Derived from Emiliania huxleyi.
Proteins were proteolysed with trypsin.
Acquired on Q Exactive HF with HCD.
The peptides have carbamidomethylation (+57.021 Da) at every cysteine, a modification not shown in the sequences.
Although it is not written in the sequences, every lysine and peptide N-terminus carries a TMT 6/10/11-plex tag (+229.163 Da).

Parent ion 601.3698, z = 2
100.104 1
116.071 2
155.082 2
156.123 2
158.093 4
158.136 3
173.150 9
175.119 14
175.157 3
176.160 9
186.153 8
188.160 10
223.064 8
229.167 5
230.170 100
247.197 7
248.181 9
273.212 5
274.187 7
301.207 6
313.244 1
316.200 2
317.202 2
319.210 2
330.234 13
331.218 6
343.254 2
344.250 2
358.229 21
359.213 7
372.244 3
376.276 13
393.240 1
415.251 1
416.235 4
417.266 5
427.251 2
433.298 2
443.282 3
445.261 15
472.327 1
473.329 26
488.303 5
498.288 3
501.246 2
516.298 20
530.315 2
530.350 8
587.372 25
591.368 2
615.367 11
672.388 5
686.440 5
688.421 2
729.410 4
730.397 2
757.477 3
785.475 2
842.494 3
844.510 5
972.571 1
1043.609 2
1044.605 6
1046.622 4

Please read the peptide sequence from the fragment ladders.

Precursor m/z 601.3698, charge 2+, neutral mass 1200.725 Da.

y ladder, read from the C-terminal end, beginning with water plus a proton (19.018):
y1 376.276: +357.258 = K(+229.16)
y2 473.329: +97.053 = P
y3 530.350: +57.021 = G
y4 587.372: +57.022 = G
y5 686.440: +99.068 = V
y6 757.477: +71.037 = A
y7 844.510: +87.033 = S
The gap from the last y ion to the whole peptide (MH+) is 357.22, which corresponds to Q with the terminal +229.16

b series, reading in from the N-terminus, initial value a proton (1.007):
b1 358.229: +357.222 = Q with the terminal +229.16
b2 445.261: +87.032 = S
b3 516.298: +71.037 = A
b4 615.367: +99.069 = V
b5 672.388: +57.021 = G
b6 729.410: +57.022 = G
Delta mass, final b ion to full peptide (MH+ minus water): 454.31 = a gap, perhaps K(+229.16) + P

Match: QSAVGGPK, calculated mass 1200.723 Da.

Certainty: 0.99
Fragment ions:
m/z 155.082: internal-GP
m/z 230.170: tag ion
m/z 330.234: a1
m/z 358.229: b1
m/z 376.276: y1
m/z 417.266: a2
m/z 427.251: b2-H2O
m/z 445.261: b2
m/z 473.329: y2
m/z 488.303: a3
m/z 498.288: b3-H2O
m/z 516.298: b3
m/z 530.350: y3
m/z 587.372: y4
m/z 615.367: b4
m/z 672.388: b5
m/z 686.440: y5
m/z 729.410: b6
m/z 757.477: y6
m/z 844.510: y7